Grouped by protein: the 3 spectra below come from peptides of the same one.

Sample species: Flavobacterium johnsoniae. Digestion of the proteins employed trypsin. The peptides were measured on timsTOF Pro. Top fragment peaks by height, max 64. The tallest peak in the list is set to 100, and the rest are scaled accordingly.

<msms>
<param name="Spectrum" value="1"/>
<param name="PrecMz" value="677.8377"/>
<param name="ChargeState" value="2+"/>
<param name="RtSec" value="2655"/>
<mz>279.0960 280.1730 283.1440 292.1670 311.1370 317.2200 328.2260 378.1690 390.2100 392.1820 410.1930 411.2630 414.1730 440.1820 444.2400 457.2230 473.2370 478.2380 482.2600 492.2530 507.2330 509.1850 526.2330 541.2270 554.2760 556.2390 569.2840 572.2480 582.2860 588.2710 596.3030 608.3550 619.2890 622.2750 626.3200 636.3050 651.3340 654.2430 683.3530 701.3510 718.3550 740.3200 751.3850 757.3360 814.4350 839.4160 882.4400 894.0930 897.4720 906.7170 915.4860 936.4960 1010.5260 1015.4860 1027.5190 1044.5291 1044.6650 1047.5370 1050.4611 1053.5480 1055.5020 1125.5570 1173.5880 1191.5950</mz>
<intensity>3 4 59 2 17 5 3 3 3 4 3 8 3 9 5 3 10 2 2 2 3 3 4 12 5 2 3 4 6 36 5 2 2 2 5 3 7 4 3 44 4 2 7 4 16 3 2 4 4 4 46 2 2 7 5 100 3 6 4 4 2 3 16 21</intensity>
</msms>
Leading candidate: YFETLIDYYK
ID confidence: confident
What each peak is:
y8+ 1044.5291
a2+ 283.1440
y7+ 915.4860
y5+ 701.3510
y4+ 588.2710
y9+ 1191.5950
b2+ 311.1370
y9-H2O+ 1173.5880
y6+ 814.4350
b4+ 541.2270
y3+ 473.2370
b3+ 440.1820
y9++ 596.3030
y7-H2O+ 897.4720
internal-IDY 392.1820
b5-H2O+ 636.3050
y5-H2O+ 683.3530
internal-TLI 328.2260
internal-DY 279.0960
internal-FET 378.1690
y2-H2O+ 292.1670
b7+ 882.4400

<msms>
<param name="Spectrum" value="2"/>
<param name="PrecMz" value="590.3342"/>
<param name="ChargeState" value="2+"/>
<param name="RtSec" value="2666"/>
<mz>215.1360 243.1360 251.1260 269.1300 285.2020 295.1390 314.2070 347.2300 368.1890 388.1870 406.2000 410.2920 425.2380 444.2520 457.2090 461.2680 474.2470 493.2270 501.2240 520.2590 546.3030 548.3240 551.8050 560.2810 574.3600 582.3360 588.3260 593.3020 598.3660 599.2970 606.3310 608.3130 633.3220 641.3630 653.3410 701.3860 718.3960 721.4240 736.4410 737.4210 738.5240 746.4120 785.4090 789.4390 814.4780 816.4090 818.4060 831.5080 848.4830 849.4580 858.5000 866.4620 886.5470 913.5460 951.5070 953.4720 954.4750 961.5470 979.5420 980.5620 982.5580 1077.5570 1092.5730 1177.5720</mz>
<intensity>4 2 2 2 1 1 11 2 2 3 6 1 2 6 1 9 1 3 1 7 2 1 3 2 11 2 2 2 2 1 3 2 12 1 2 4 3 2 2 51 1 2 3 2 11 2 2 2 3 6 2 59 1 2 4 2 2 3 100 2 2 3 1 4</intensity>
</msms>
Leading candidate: SILEYINLSK
ID confidence: confident
What each peak is:
y8+ 979.5420
y7+ 866.4620
y6+ 737.4210
y5+ 574.3600
b3+ 314.2070
y4+ 461.2680
y4-NH3+ 444.2520
internal-LEY 406.2000
b6-H2O+ 701.3860
y8-H2O+ 961.5470
internal-LEY-H2O 388.1870
b4-H2O+ 425.2380
y3+ 347.2300
internal-LE 243.1360
b7-NH3+ 816.4090

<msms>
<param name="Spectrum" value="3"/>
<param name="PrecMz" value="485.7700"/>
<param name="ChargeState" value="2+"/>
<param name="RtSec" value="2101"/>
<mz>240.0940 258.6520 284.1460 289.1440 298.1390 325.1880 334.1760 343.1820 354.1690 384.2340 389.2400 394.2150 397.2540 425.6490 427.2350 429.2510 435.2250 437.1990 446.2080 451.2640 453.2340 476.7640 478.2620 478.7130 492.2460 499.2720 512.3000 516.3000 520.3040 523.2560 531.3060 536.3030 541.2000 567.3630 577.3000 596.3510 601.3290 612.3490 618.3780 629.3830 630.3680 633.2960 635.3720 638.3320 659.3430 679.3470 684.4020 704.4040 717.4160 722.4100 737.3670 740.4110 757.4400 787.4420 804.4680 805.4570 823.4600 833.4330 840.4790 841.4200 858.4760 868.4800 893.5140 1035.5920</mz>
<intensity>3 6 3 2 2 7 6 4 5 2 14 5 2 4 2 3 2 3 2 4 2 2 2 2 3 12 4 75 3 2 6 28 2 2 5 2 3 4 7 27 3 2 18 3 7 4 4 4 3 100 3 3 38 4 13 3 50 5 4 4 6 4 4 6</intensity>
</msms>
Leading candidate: FTSVFLEK
ID confidence: confident
What each peak is:
y6+ 722.4100
y7+ 823.4600
y4+ 536.3030
y5+ 635.3720
y3+ 389.2400
internal-SVF 334.1760
y6-H2O+ 704.4040
y7-H2O+ 805.4570
b4+ 435.2250
p-H2O++ 476.7640

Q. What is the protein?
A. Uncharacterized protein (Fjoh_4154, A5FCA6).

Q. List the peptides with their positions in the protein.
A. SILEYINLSK (271-280), YFETLIDYYK (312-321), FTSVFLEK (334-341).

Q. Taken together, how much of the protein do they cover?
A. Coverage 6% (28/453 residues).